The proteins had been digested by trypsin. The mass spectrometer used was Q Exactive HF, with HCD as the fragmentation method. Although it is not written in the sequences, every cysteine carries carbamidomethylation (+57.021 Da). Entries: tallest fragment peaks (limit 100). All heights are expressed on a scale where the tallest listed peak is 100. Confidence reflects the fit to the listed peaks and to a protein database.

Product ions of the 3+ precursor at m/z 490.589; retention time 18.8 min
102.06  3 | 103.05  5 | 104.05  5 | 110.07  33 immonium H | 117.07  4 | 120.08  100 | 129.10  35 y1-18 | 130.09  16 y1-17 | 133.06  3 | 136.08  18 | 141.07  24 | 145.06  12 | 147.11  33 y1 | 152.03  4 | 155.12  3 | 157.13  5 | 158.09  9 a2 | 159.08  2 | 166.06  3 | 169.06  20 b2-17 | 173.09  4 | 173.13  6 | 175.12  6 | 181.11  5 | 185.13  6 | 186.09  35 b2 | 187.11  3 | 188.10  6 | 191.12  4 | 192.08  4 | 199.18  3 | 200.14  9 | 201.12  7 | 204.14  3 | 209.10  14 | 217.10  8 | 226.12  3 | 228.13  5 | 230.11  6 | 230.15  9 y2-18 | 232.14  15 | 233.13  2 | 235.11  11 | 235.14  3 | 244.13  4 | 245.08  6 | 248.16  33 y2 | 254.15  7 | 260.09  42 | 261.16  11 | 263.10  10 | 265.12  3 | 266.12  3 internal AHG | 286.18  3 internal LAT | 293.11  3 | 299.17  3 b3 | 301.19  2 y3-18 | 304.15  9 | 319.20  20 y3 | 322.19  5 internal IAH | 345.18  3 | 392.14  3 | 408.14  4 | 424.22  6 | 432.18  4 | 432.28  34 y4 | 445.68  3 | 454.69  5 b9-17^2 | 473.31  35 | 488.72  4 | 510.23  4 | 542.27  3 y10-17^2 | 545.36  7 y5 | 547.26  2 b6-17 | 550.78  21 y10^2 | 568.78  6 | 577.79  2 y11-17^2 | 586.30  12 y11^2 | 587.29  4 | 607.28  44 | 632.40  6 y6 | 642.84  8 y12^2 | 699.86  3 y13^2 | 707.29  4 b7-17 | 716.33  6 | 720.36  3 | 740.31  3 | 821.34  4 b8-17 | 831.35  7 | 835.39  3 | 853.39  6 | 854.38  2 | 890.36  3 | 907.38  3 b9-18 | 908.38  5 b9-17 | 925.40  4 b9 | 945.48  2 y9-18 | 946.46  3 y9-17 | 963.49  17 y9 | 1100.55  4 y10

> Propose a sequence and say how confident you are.
ANIAHGCNSILATK 0.99

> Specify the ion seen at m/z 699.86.
The signal at m/z 699.86 is annotated y13^2: the last 13 residues (NIAHGCNSILATK), charge 2+.

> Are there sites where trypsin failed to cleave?
The peptide contains none.

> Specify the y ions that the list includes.
y1, y2, y3, y4, y5, y6, y9, y10, y11, y12 and y13.

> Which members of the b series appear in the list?
b2, b3 and b9.